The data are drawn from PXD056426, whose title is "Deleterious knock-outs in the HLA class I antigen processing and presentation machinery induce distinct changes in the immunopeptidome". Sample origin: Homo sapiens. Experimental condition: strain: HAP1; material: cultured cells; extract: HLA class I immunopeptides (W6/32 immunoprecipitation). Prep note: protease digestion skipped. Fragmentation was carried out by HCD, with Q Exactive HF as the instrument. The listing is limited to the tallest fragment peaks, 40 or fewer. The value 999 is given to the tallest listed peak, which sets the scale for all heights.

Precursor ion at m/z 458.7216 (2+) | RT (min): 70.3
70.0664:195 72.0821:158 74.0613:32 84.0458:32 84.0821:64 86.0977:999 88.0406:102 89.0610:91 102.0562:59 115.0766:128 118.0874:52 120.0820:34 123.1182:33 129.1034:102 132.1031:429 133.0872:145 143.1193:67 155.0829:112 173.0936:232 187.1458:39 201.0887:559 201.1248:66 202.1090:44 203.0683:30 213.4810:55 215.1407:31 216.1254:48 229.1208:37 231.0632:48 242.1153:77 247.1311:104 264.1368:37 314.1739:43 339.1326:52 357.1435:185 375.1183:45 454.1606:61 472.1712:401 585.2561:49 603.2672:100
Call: AELPGSDDL
How sure: 99%
Lower-ranked matches: nothing close
PTMs: none | Chemical formula: C38H61N9O17 | Calculated monoisotopic mass: 915.4185 Da | Error: +11.0 ppm | Explained intensity: 74% | Cleavages seen: 4 of 8 | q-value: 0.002 | Protein match: Refilin-B (RFLNB, Q8N5W9) | Location: 202-210 | Protein's organism: Homo sapiens | Precursor neutral mass: 915.429 Da | Order not shown by the fragments: A1-E2, P4-D7
Fragment assignments: 132.1031 [y1], 247.1311 [y2], 603.2672 [y6], 201.0887 [b2], 314.1739 [b3], 229.1208 [y2-H2O], 585.2561 [y6-H2O], 173.0936 [a2], 155.0829 [internal-PG], 203.0683 [internal-SD], 231.0632 [internal-DD], 242.1153 [internal-PGS], 357.1435 [internal-PGSD], 375.1183 [internal-GSDD], 472.1712 [internal-PGSDD], 70.0664 [P immonium], 84.0458 [E-H2O immonium], 86.0977 [L/I immonium], 88.0406 [D immonium], 102.0562 [E immonium]